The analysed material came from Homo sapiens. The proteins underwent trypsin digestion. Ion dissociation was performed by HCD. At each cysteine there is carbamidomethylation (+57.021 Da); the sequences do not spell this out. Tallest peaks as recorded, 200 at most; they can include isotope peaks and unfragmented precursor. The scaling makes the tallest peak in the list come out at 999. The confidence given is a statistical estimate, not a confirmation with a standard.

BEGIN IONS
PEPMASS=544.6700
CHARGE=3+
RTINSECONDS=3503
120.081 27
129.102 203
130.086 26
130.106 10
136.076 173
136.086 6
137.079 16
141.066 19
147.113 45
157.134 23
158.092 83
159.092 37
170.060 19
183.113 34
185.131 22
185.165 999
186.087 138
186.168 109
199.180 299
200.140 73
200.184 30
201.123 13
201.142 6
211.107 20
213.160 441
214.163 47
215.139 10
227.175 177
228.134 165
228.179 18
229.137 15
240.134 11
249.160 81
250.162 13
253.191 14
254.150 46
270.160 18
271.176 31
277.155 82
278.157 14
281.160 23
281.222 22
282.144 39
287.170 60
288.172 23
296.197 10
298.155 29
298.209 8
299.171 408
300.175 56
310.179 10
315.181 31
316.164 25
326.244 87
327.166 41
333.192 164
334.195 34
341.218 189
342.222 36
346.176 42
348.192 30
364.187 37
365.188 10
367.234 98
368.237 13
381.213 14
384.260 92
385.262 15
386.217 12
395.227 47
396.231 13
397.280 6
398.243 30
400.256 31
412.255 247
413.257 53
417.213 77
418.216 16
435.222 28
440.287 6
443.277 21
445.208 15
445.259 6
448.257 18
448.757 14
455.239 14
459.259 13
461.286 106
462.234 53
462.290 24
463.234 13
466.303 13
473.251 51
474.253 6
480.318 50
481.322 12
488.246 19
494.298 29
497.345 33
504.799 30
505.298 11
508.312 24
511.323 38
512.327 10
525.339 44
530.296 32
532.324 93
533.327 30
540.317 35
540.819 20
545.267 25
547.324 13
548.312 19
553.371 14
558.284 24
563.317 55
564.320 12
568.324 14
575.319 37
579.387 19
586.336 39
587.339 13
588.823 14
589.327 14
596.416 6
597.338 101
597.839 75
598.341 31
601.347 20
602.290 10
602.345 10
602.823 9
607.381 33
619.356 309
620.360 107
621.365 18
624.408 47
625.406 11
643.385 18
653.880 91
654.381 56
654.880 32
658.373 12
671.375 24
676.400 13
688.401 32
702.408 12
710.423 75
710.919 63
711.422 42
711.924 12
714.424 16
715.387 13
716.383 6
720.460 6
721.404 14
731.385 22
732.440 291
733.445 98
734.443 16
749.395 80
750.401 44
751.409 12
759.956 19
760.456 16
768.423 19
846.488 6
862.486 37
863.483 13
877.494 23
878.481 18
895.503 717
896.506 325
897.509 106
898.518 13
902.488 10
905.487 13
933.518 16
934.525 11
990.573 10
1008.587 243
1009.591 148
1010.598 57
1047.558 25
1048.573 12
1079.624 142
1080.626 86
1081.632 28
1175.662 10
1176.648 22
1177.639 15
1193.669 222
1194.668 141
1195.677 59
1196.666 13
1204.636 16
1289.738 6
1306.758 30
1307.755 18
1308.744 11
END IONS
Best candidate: LVLLNAIYLSAKWK
Confidence: firm
Modifications: none
Formula: C80H130N18O18
Calculated mass: 1630.9810 Da
Matched intensity: 83%
From protein: Plasma protease C1 inhibitor (SERPING1, P05155)
Protein's organism: Homo sapiens
Neutral mass: 1630.988 Da
Order not fixed by the main ion series: none
Peaks accounted for:
a2	185.165
y7	895.503
b2	213.160
int(LNA)	299.171
y7 13C	896.506
y5	619.356
int(LL-28)	199.180
y6	732.440
int(LLNA)	412.255
y8	1008.587
y10	1193.669
y1-18	129.102
int(LLN)	341.218
int(LL)	227.175
Y immonium	136.076
int(LN)	228.134
y2	333.192
y8 13C	1009.591
y9	1079.624
y10 13C	1194.668
int(NA)	186.087
a2 13C	186.168
y5 13C	620.360
y7 13C2	897.509
y3	461.286
y10^2+	597.338
y6 13C	733.445
y4	532.324
y11^2+	653.880
b3	326.244
y9 13C	1080.626
int(NA-28)	158.092
int(IY)	277.155
int(IY-28)	249.160
y12^2+	710.423
y10^2+ 13C	597.839
int(AK)	200.140
y12^2+ 13C	710.919
int(SAK)	287.170
y10 13C2	1195.677
y8 13C2	1010.598
int(LNA) 13C	300.175
y11^2+ 13C	654.381
int(LLNA) 13C	413.257
int(NAIY)	462.234
int(SAKW)	473.251
b6	624.408
b2 13C	214.163
y1	147.113
y12^2+ 13C2	711.422
int(YLS-18)	346.176
W immonium	159.092
int(YLS)	364.187
int(LLN) 13C	342.222
y9^2+	540.317
y2 13C	334.195
int(LS-18)	183.113
b6-17	607.381
y11^2+ 13C2	654.880
int(LSAK)	400.256
y2-18	315.181
y10^2+ 13C2	598.341
y8^2+	504.799
int(LL-28) 13C	200.184
int(AIY)	348.192
y11	1306.758
y4 13C	533.327
int(YLSA)	435.222
y9 13C2	1081.632
y1-17	130.086
y2-17	316.164
y3 13C	462.290
int(SAK) 13C	288.172
y7-18	877.494
y10-17	1176.648
y3-18	443.277
y5-18	601.347
y9^2+ 13C	540.819
y13^2+	759.956
y5 13C2	621.365
y7-17	878.481
y11 13C	1307.755
y7^2+	448.257
int(LL) 13C	228.179
y6-18	714.424
Y immonium 13C	137.079
y13^2+ 13C	760.456
y6 13C2	734.443
int(LN) 13C	229.137
b5	553.371
y10-17^2+ 13C	589.327
y7^2+ 13C	448.757
y10-17^2+	588.823
int(IY) 13C	278.157
int(IY-28) 13C	250.162
int(LS)	201.123
int(NAIY) 13C	463.234
y7 13C3	898.518
y12^2+ 13C3	711.924
int(AKW)	386.217
y8^2+ 13C	505.298
b6 13C	625.406
y10-18	1175.662
y1-18 13C	130.106
y5^2+	310.179
int(YLS) 13C	365.188
y8-18	990.573
y5-18 13C	602.345
int(SAKW) 13C	474.253
int(AK) 13C	201.142
b7-17	720.460
int(VLLN)	440.287
a6	596.416